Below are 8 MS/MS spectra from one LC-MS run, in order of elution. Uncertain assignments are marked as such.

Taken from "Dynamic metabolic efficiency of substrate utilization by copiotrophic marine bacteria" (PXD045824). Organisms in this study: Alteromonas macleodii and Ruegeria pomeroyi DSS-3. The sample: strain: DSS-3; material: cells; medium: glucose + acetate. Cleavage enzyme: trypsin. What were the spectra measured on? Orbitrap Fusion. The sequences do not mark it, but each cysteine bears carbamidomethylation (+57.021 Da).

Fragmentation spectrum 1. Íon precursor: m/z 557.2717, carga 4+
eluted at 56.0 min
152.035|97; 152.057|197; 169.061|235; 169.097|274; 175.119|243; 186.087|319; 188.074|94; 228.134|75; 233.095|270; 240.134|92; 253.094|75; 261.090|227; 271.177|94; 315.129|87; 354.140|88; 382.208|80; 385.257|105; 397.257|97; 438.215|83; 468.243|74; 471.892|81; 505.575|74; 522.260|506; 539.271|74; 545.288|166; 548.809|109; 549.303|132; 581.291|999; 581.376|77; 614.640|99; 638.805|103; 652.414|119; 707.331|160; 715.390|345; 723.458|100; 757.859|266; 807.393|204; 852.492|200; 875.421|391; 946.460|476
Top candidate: GQEAGGIVTHDPEQGFNSARR 90%
Modifications: none | Precursor error: +0.2 ppm
Ions assigned:
- y1 +R, 175.119
- y8++, 468.243
- y10++ +PE, 581.291
- y11++ +D, 638.805
- y12++ +H, 707.331
- y12+++, 471.892
- y13++ +T, 757.859
- y13+++, 505.575
- y14++ +V, 807.393
- b2 +GQ, 186.087
- b3 +E, 315.129
- b2-NH3, 169.061
- internal GGI, 228.134
- internal THD, 354.140

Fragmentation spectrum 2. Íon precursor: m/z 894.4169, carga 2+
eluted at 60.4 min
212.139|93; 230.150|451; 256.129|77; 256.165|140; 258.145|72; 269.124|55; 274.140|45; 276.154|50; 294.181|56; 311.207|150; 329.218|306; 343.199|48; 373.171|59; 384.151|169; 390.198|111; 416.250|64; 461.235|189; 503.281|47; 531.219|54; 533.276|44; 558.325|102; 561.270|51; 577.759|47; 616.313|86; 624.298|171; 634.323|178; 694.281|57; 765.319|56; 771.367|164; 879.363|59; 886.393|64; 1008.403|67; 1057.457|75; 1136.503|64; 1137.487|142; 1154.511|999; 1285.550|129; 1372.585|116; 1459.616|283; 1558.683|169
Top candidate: TKVSSMPGNDFYANEK 99%
Modifications: none | Precursor error: -0.2 ppm
Ions assigned:
- y2 +EK, 276.154
- y3 +N, 390.198
- y4 +A, 461.235
- y5 +Y, 624.298
- y6 +F, 771.367
- y7 +D, 886.393
- y9 +GN, 1057.457
- y10 +P, 1154.511
- y10++, 577.759
- y11 +M, 1285.550
- y12 +S, 1372.585
- y13 +S, 1459.616
- y14 +V, 1558.683
- b2 +TK, 230.150
- b3 +V, 329.218
- b4 +S, 416.250
- b5 +S, 503.281
- b6 +M, 634.323
- y2-H2O, 258.145
- y3-NH3, 373.171
- y10-H2O, 1136.503
- y10-NH3, 1137.487
- b2-H2O, 212.139
- b3-H2O, 311.207
- b6-H2O, 616.313
- internal VSS-H2O, 256.129
- internal PGN, 269.124
- internal VSS, 274.140
- internal PGND, 384.151
- internal PGNDF, 531.219
- internal PGNDFY, 694.281

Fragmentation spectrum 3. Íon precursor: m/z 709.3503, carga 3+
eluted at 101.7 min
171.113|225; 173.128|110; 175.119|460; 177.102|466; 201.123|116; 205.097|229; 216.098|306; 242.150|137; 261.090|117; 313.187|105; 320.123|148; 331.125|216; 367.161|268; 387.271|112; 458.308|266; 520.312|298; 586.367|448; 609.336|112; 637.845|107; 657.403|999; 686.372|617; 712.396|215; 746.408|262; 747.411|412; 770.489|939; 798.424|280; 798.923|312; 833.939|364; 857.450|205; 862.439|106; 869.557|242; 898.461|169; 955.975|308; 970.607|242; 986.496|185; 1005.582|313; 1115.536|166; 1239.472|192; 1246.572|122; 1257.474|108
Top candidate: unassigned

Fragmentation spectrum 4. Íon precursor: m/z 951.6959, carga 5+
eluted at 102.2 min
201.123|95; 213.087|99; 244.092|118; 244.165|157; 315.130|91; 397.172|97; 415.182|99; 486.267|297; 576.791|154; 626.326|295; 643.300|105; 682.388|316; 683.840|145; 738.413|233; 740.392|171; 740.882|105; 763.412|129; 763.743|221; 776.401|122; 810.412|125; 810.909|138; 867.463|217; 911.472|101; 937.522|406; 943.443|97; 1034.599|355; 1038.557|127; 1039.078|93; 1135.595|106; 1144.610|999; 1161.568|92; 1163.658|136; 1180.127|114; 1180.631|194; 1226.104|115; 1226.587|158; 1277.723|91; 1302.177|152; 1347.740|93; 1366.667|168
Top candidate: not identified

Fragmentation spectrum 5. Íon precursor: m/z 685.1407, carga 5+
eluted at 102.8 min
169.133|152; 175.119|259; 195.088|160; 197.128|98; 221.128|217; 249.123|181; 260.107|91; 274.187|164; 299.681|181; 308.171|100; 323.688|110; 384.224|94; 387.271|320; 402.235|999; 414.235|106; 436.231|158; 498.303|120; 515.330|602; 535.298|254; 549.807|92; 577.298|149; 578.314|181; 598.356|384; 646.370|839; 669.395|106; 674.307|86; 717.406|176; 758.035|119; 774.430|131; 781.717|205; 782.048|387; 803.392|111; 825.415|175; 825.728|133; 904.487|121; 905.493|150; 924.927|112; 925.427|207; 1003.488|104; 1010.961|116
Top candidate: no peptide assigned
Part of the spectrum fits: VAKDYPEVELSHMYADNGAMQLVR (4+), giving y1 175.119, y2 274.187, y3 387.271, b4 414.235, y4 515.330, b5 577.298, y5 646.370, y6 717.406, y7 774.430, b7 803.392

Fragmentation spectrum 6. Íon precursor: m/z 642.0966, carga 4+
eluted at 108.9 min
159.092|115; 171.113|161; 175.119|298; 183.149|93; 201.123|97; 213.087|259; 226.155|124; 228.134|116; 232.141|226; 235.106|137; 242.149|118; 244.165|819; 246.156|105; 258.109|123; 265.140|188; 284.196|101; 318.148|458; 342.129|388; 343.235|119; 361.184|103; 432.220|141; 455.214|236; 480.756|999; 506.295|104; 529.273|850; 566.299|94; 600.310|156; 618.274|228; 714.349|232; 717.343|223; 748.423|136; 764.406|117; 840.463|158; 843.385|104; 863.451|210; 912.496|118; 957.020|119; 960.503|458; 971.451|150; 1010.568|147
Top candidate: unknown
Part of the spectrum fits: LGIPLKEQMILAGVEGAENAPAEGR (4+), giving b2 171.113, y1 175.119, y2 232.141, b3 284.196, y3 361.184, y4 432.220, y5 529.273, y6 600.310, y7 714.349, y10 971.451, b9 1010.568

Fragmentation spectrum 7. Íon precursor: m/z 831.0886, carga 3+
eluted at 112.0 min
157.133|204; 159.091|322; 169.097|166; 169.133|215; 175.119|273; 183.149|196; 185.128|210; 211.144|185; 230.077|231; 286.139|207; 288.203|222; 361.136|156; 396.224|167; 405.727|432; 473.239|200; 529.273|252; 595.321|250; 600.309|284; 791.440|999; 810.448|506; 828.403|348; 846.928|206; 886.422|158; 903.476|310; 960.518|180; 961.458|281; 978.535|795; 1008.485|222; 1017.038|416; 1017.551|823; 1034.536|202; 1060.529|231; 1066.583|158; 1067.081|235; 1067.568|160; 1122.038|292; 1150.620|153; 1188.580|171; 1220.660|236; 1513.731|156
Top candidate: GGDEVNLIRPGANYGWPVISYGR as its M+1 isotope 90%
Modifications: none
Ions assigned:
- y1 +R, 175.119
- y5, 595.321
- y7 +PV, 791.440
- y7++, 396.224
- y9 +GW, 1034.536
- y15++, 846.928
- y16++ +I, 903.476
- y18++ +NL, 1017.038
- y19++ +V, 1066.583
- b3 +GGD, 230.077
- b15, 1513.731
- imm W, 159.091
- y19++ isotope, 1067.081
Another precursor seems to contribute: DGLVNHDYVADRLNTSPFIDVPAPLAPEQR (4+), giving b3 286.139, y4 529.273, y5 600.309, y7 810.448, y9 978.535

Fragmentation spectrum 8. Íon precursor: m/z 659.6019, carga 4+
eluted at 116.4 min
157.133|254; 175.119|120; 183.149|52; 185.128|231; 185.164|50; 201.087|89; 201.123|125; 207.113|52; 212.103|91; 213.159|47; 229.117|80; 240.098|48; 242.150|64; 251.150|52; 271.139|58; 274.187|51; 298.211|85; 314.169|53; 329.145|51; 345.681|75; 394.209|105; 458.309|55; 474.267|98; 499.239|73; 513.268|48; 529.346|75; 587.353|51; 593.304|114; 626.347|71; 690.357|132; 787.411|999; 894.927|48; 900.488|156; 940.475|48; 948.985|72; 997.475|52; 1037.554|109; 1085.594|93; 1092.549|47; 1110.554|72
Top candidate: ALLAEAGLPNGFETTLHLPPPSYAR 90%
Modifications: none | Precursor error: -0.8 ppm
Ions assigned:
- y1 +R, 175.119
- y5, 593.304
- y6 +P, 690.357
- y6++, 345.681
- y7 +P, 787.411
- y7++, 394.209
- y8 +L, 900.488
- y9 +H, 1037.554
- y17++, 948.985
- b2 +AL, 185.128
- b3 +L, 298.211
- b7, 626.347
- y17-NH3++, 940.475
- a2, 157.133
- internal AE, 201.087
- internal PN, 212.103
- internal AGL, 242.150
- internal LH, 251.150
- internal LAE, 314.169
- internal AEAG, 329.145